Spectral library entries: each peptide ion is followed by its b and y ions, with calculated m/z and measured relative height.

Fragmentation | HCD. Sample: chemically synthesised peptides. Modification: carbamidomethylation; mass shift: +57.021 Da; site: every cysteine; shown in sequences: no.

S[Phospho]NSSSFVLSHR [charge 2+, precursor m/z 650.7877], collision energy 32
peak 175.119 40 [y_1]
peak 282.049 7 [b_2]
peak 312.178 19 [y_2]
peak 369.081 8 [b_3]
peak 399.210 81 [y_3]
peak 423.235 6 [y_7(2+)]
peak 466.751 9 [y_8(2+)]
peak 510.267 16 [y_9(2+)]
peak 512.294 100 [y_4]
peak 611.362 79 [y_5]
peak 758.431 70 [y_6]
peak 845.463 88 [y_7]
peak 932.495 85 [y_8]
peak 1019.527 24 [y_9]

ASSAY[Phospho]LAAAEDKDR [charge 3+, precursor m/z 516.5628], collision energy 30
peak 159.076 47 [b_2]
peak 175.119 19 [y_1]
peak 209.624 4 [y_3(2+)]
peak 246.108 2 [b_3]
peak 267.138 7 [y_4(2+)]
peak 290.146 10 [y_2]
peak 331.659 4 [y_5(2+)]
peak 367.177 21 [y_6(2+)]
peak 402.696 29 [y_7(2+)]
peak 418.241 21 [y_3]
peak 438.215 41 [y_8(2+)]
peak 494.757 43 [y_9(2+)]
peak 533.268 33 [y_4]
peak 560.175 2 [b_5]
peak 616.271 99 [y_10(2+)]
peak 651.790 90 [y_11(2+)]
peak 662.310 46 [y_5]
peak 673.259 5 [b_6]
peak 695.306 100 [y_12(2+)]
peak 733.348 74 [y_6]
peak 738.822 29 [y_13(2+)]
peak 744.296 8 [b_7]
peak 804.385 87 [y_7]
peak 815.333 2 [b_8]
peak 875.422 78 [y_8]
peak 988.506 33 [y_9]
peak 1231.535 7 [y_10]

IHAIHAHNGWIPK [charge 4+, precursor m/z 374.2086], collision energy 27
peak 122.586 3 [y_2(2+)]
peak 147.113 22 [y_1]
peak 244.166 100 [y_2]
peak 251.150 28 [b_2]
peak 272.168 2 [y_4(2+)]
peak 286.669 3 [b_5(2+)]
peak 298.828 8 [b_8(3+)]
peak 317.835 5 [b_9(3+)]
peak 322.187 17 [b_3]
peak 353.854 3 [y_9(3+)]
peak 357.250 19 [y_3]
peak 379.862 11 [b_10(3+)]
peak 390.717 10 [b_7(2+)]
peak 415.228 2 [y_11(3+)]
peak 426.230 3 [y_7(2+)]
peak 435.271 4 [b_4]
peak 447.738 8 [b_8(2+)]
peak 460.914 28 [y_12(3+)]
peak 461.748 4 [y_8(2+)]
peak 476.249 36 [b_9(2+)]
peak 530.278 12 [y_9(2+)]
peak 543.329 3 [y_4]
peak 569.289 19 [b_10(2+)]
peak 572.330 3 [b_5]
peak 586.820 2 [y_10(2+)]
peak 600.350 4 [y_5]
peak 622.338 2 [y_11(2+)]
peak 643.367 5 [b_6]
peak 714.393 3 [y_6]
peak 951.491 3 [b_9]

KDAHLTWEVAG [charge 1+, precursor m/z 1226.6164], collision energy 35
peak 244.129 4 [b_2]
peak 315.166 5 [b_3]
peak 452.225 67 [b_4]
peak 565.309 100 [b_5]
peak 666.357 48 [b_6]
peak 852.436 45 [b_7]
peak 912.457 6 [y_8]
peak 981.479 59 [b_8]
peak 983.495 5 [y_9]
peak 1080.547 38 [b_9]
peak 1151.584 23 [b_10]

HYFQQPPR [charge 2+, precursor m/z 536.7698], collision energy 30
peak 175.119 2 [y_1]
peak 272.172 2 [y_2]
peak 301.130 51 [b_2]
peak 369.224 19 [y_3]
peak 448.198 5 [b_3]
peak 468.240 1 [y_7(2+)]
peak 497.283 8 [y_4]
peak 576.257 4 [b_4]
peak 625.342 18 [y_5]
peak 704.315 8 [b_5]
peak 772.410 100 [y_6]
peak 935.473 65 [y_7]

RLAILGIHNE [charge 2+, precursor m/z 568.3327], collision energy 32
peak 148.060 7 [y_1]
peak 262.103 12 [y_2]
peak 399.162 31 [y_3]
peak 437.785 39 [b_8(2+)]
peak 454.314 6 [b_4]
peak 494.806 35 [b_9(2+)]
peak 567.398 7 [b_5]
peak 569.268 4 [y_5]
peak 624.419 27 [b_6]
peak 682.352 3 [y_6]
peak 737.503 100 [b_7]
peak 874.562 20 [b_8]

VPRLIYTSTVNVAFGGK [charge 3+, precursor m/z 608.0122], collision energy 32
peak 147.113 31 [y_1]
peak 197.128 31 [b_2]
peak 204.134 11 [y_2]
peak 240.134 7 [y_5(2+)]
peak 261.156 33 [y_3]
peak 371.734 4 [b_6(2+)]
peak 396.224 4 [y_8(2+)]
peak 408.224 40 [y_4]
peak 422.258 7 [b_7(2+)]
peak 466.314 4 [b_4]
peak 479.261 53 [y_5]
peak 516.298 3 [b_9(2+)]
peak 565.832 3 [b_10(2+)]
peak 578.330 31 [y_6]
peak 579.398 36 [b_5]
peak 622.320 3 [y_12(2+)]
peak 622.854 4 [b_11(2+)]
peak 692.373 100 [y_7]
peak 742.461 36 [b_6]
peak 791.441 33 [y_8]
peak 813.454 4 [y_15(2+)]
peak 843.509 19 [b_7]
peak 861.981 8 [y_16(2+)]
peak 892.489 28 [y_9]
peak 930.541 10 [b_8]
peak 979.521 18 [y_10]
peak 1031.588 21 [b_9]
peak 1080.568 5 [y_11]
peak 1130.657 4 [b_10]
peak 1244.700 3 [b_11]

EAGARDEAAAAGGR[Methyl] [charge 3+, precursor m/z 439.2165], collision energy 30
peak 187.611 6 [y_4(2+)]
peak 189.135 12 [y_1]
peak 201.087 2 [b_2]
peak 246.156 5 [y_2]
peak 303.178 78 [y_3]
peak 374.215 100 [y_4]
peak 445.252 83 [y_5]
peak 485.247 2 [b_5]
peak 516.289 29 [y_6]
peak 529.771 2 [y_11(2+)]
peak 558.281 68 [y_12(2+)]
peak 587.326 7 [y_7]
peak 593.800 20 [y_13(2+)]
peak 600.274 5 [b_6]
peak 729.316 8 [b_7]
peak 800.353 13 [b_8]
peak 831.396 2 [y_9]
peak 871.390 14 [b_9]
peak 942.428 3 [b_10]

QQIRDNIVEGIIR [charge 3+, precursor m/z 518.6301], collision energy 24
peak 175.119 7 [y_1]
peak 257.124 3 [b_2]
peak 288.203 4 [y_2]
peak 294.179 1 [y_5(2+)]
peak 343.713 9 [y_6(2+)]
peak 378.193 9 [b_6(2+)]
peak 401.287 3 [y_3]
peak 434.735 20 [b_7(2+)]
peak 458.309 38 [y_4]
peak 484.270 5 [b_8(2+)]
peak 548.791 3 [b_9(2+)]
peak 587.351 100 [y_5]
peak 592.841 7 [y_10(2+)]
peak 649.383 23 [y_11(2+)]
peak 686.420 49 [y_6]
peak 713.412 6 [y_12(2+)]
peak 755.379 11 [b_6]
peak 799.504 1 [y_7]
peak 868.464 14 [b_7]
peak 913.547 1 [y_8]
peak 967.532 2 [b_8]

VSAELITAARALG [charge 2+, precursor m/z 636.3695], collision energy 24
peak 187.108 11 [b_2]
peak 189.123 12 [y_2]
peak 258.145 3 [b_3]
peak 260.160 5 [y_3]
peak 387.187 23 [b_4]
peak 416.262 13 [y_4]
peak 487.299 30 [y_5]
peak 500.271 38 [b_5]
peak 506.793 19 [b_10(2+)]
peak 507.801 1 [y_10(2+)]
peak 542.311 48 [b_11(2+)]
peak 543.319 3 [y_11(2+)]
peak 558.336 32 [y_6]
peak 598.854 11 [b_12(2+)]
peak 613.356 24 [b_6]
peak 659.383 100 [y_7]
peak 714.403 4 [b_7]
peak 772.468 60 [y_8]
peak 785.440 4 [b_8]
peak 856.477 2 [b_9]
peak 885.552 24 [y_9]
peak 1012.579 5 [b_10]
peak 1014.594 9 [y_10]
peak 1083.616 16 [b_11]
peak 1085.631 8 [y_11]
peak 1172.663 4 [y_12]

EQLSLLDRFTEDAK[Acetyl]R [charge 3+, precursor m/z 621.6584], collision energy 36
peak 175.119 12 [y_1]
peak 258.108 12 [b_2]
peak 416.262 29 [y_3]
peak 531.289 10 [y_4]
peak 532.778 32 [y_8(2+)]
peak 590.291 18 [y_9(2+)]
peak 646.833 49 [y_10(2+)]
peak 660.331 7 [y_5]
peak 703.375 35 [y_11(2+)]
peak 746.891 100 [y_12(2+)]
peak 761.379 9 [y_6]
peak 803.433 67 [y_13(2+)]
peak 867.463 2 [y_14(2+)]
peak 908.447 10 [y_7]

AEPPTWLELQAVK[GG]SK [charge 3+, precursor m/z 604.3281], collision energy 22
peak 201.087 19 [b_2]
peak 234.145 2 [y_2]
peak 323.698 2 [y_5(2+)]
peak 387.727 2 [y_6(2+)]
peak 444.269 2 [y_7(2+)]
peak 476.283 5 [y_3]
peak 565.332 1 [y_9(2+)]
peak 575.351 6 [y_4]
peak 646.388 11 [y_5]
peak 682.320 1 [b_6]
peak 757.422 7 [y_12(2+)]
peak 774.447 4 [y_6]
peak 805.949 100 [y_13(2+)]
peak 887.531 1 [y_7]
peak 924.446 2 [b_8]
peak 1037.530 1 [b_9]